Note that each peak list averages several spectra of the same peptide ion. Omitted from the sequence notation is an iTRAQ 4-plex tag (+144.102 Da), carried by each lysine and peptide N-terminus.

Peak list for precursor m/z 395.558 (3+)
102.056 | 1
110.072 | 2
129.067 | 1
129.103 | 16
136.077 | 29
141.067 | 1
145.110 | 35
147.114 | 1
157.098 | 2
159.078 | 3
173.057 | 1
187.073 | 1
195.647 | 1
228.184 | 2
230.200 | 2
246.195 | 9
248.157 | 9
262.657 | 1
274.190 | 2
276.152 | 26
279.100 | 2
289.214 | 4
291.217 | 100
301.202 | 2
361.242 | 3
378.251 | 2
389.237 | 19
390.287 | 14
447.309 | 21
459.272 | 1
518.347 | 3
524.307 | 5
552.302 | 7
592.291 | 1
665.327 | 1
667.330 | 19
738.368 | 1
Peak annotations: 291.217 y1 +K, 390.287 y2 +V, 195.647 y2++, 447.309 y3 +G, 518.347 y4 +A, 276.152 b1 +M, 389.237 b2 +L, 552.302 b3 +Y, 667.330 b4 +D, 738.368 b5 +A, 274.190 y1-NH3, 248.157 a1, 361.242 a2, 524.307 a3, 129.067 internal AG, 129.103 internal GV-CO, 157.098 internal GV, 159.078 internal DA-CO, 187.073 internal DA, 279.100 internal YD, 136.077 imm(Y), 145.110 intact tag
Sequence: MLYDAGVK 99%
PTMs: only the fixed ones
Elemental formula: C48[13C]6H89N11[15N]2O14S
Intensity explained: 91%
Bonds covered: 7 of 7
Source protein: Adenosine deaminase (ADA, Q8IJA9)
Protein positions: 301-308
Protein's organism: Plasmodium falciparum
Residues whose order the peaks leave open: none

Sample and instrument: Origin (species): Plasmodium falciparum. Ions fragmented via HCD.